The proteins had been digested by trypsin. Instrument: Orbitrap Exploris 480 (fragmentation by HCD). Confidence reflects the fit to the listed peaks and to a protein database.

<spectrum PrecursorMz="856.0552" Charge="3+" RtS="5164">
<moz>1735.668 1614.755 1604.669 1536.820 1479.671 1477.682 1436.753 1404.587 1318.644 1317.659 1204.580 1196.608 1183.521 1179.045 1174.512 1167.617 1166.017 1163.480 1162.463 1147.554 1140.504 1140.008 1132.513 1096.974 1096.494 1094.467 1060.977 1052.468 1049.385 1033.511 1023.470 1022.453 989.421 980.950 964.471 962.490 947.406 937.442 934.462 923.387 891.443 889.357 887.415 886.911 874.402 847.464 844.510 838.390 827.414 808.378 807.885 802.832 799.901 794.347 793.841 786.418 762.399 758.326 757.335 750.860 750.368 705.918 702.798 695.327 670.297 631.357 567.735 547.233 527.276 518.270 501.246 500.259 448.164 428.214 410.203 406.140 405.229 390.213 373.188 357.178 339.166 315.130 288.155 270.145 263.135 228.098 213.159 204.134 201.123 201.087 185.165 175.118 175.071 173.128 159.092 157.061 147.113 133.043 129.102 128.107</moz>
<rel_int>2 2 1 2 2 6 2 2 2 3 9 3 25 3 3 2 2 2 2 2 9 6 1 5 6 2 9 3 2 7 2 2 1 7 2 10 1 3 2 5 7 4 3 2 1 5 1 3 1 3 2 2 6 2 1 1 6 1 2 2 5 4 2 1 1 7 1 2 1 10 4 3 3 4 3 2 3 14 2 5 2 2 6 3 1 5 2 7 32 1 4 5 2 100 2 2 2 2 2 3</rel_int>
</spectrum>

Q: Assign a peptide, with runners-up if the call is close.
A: SISSAC[Carbamidomethyl]STSAHC[Carbamidomethyl]IGNAAEMIQWGK
Match probability: 0.99

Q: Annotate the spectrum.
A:
m/z 129.102: y1-18
m/z 133.043: imm(C(cam))
m/z 147.113: y1
m/z 157.061: int. SS-18
m/z 159.092: imm(W)
m/z 173.128: a2
m/z 175.071: int. SS
m/z 201.087: int. AE
m/z 201.123: b2
m/z 204.134: y2
m/z 270.145: b3-18
m/z 288.155: b3
m/z 357.178: b4-18
m/z 373.188: y3-17
m/z 390.213: y3
m/z 406.140: int. SSAC[Carbamidomethyl]
m/z 428.214: b5-18
m/z 500.259: y4-18
m/z 501.246: y4-17
m/z 518.270: y4
m/z 631.357: y5
m/z 758.326: b15-18^2
m/z 762.399: y6
m/z 793.841: b16-18^2
m/z 794.347: b8
m/z 802.832: b16^2
m/z 807.885: y14^2
m/z 874.402: y7-17
m/z 886.911: y16^2
m/z 887.415: y16^2 isotope
m/z 891.443: y7
m/z 937.442: y17^2
m/z 962.490: y8
m/z 980.950: y18^2
m/z 1033.511: y9
m/z 1052.468: y19-17^2
m/z 1060.977: y19^2
m/z 1096.494: y20^2
m/z 1140.008: y21^2
m/z 1140.504: y21^2 isotope
m/z 1147.554: y10
m/z 1174.512: y22-18^2
m/z 1183.521: y22^2
m/z 1204.580: y11
m/z 1317.659: y12
m/z 1477.682: y13
m/z 1604.669: b16
m/z 1614.755: y14

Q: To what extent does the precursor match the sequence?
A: Theoretical m/z = 856.0543, thus error = +1.1 ppm.

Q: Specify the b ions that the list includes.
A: b2, b3, b8 and b16.

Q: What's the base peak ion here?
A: The peak at m/z 173.128 belongs to a2, i.e. the first 2 residues (SI), charge 1+, minus CO.